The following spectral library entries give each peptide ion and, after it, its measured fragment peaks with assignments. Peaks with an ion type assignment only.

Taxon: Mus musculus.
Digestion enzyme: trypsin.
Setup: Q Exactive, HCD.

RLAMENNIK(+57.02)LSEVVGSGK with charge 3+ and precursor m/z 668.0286
147.112 ... 518 <y1>, 186.123 ... 412 <y2-H2O>, 204.133 ... 370 <y2>, 217.081 ... 127 <int. SE>, 291.165 ... 169 <y3>,
348.187 ... 530 <y4>, 415.201 ... 211 <b7^2>, 447.255 ... 263 <y5>, 472.268 ... 242 <b4>, 555.788 ... 164 <b9-NH3^2>,
601.311 ... 231 <b5>, 620.843 ... 224 <b10^2>, 715.349 ... 451 <b6>, 720.370 ... 146 <b12-NH3^2>, 728.880 ... 220 <b12^2>,
729.380 ... 271 <b12^2 13C>, 762.395 ... 532 <y8>, 801.405 ... 125 <a7>, 812.369 ... 156 <b7-NH3>, 829.394 ... 1000 <b7>,
875.479 ... 669 <y9>, 914.486 ... 459 <y17-H2O^2>, 942.480 ... 566 <b8>, 1060.596 ... 387 <y10>
ID confidence: good

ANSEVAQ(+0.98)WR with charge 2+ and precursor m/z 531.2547
84.044 ... 750 <E-H2O immonium>, 102.055 ... 823 <E immonium>, 158.092 ... 197 <a2>, 169.060 ... 515 <b2-NH3>, 175.118 ... 1000 <y1>,
186.087 ... 573 <b2>, 255.108 ... 186 <b3-H2O>, 273.118 ... 162 <b3>, 344.171 ... 186 <y2-NH3>, 361.197 ... 793 <y2>,
490.242 ... 163 <y3>, 561.275 ... 834 <y4>, 660.342 ... 926 <y5>, 789.385 ... 503 <y6>, 876.417 ... 873 <y7>
ID confidence: firm